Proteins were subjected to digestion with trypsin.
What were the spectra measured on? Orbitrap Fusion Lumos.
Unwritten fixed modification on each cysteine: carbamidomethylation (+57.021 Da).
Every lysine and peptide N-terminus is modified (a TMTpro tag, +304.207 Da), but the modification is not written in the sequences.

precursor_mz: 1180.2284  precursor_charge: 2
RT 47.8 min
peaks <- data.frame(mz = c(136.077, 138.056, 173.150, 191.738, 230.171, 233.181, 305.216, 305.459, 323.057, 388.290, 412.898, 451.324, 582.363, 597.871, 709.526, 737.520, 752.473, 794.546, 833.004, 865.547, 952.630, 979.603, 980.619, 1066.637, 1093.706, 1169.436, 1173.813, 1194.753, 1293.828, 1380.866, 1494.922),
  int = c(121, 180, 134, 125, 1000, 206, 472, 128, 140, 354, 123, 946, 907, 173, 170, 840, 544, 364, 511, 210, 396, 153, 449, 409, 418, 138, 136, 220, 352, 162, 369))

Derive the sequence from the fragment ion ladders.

Given a precursor m/z of 1180.2284 and a charge of 2+, the neutral mass equals 2358.442 Da.

Series: y; read from: C-terminus; start: water plus a proton (19.018):
y1 451.324: +432.306 = K(+304.21)
y2 582.363: +131.039 = M
y4 752.473: +170.110 = tentatively A + V, or G + L/I, order unknown
y5 865.547: +113.074 = L/I
y6 979.603: +114.056 = N
y7 1066.637: +87.034 = S
Final y -> MH+: 1292.81 = a gap, left open

b ions read from the N-terminal end; the starting point is a proton (1.007):
b1 737.520: +736.513 = K(+304.21) with the terminal +304.21
b2 794.546: +57.026 = G
b3 980.619: +186.073 = W
b4 1093.706: +113.087 = L/I
b5 1194.753: +101.047 = T
b6 1293.828: +99.075 = V
b7 1380.866: +87.038 = S
b8 1494.922: +114.056 = N

The steps fix KGWLTVSNL<170.110>MK, where a mass stands for residues that they leave open. Any L could be I.

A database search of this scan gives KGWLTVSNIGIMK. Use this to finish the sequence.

- GI: calculated 170.106, observed 170.110
Whole peptide: calculated 2358.428 Da, measured 2358.442.

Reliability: firm
Peak annotations: 305.216 -> whole tag; 451.324 -> y1; 582.363 -> y2; 709.526 -> a1; 737.520 -> b1; 752.473 -> y4; 794.546 -> b2; 833.004 -> b10²⁺; 865.547 -> y5; 952.630 -> a3; 979.603 -> y6; 980.619 -> b3; 1066.637 -> y7; 1093.706 -> b4; 1194.753 -> b5; 1293.828 -> b6; 1380.866 -> b7; 1494.922 -> b8